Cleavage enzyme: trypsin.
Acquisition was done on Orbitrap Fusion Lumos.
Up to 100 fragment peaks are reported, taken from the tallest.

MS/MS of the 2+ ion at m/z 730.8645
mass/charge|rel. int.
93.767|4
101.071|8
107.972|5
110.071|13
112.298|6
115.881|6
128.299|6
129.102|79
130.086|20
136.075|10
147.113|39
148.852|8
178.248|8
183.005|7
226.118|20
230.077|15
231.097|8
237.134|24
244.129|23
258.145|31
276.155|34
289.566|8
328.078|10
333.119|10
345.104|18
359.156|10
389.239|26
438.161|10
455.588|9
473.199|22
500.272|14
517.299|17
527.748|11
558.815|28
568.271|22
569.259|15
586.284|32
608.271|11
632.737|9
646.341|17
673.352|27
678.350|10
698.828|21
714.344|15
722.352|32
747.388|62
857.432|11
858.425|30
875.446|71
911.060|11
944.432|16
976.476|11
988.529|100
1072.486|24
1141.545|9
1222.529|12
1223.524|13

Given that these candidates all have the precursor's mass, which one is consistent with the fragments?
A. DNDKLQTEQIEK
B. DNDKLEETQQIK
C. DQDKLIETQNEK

DNDKLQTEQIEK, choice A. Number of matched b and y ions: 17 for A, 9 for B and 3 for C.

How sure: very strong
Annotated peaks:
ion	m/z
imm(Q)	101.07
y1-H2O+	129.10
y1-NH3+	130.09
y1+	147.11
b2+	230.08
internal-TE	231.10
internal-DK	244.13
y2-H2O+	258.15
y2+	276.16
b3-NH3+	328.08
b3+	345.10
internal-QTE	359.16
y3+	389.24
b4+	473.20
y4-NH3+	500.27
y4+	517.30
b9-H2O++	527.75
y9++	558.82
b5-H2O+	568.27
b5-NH3+	569.26
b5+	586.28
y5+	646.34
y11++	673.35
b6+	714.34
parent-NH3++	722.35
y6+	747.39
y7-H2O+	857.43
y7-NH3+	858.43
y7+	875.45
b8+	944.43
y8+	988.53
b9+	1072.49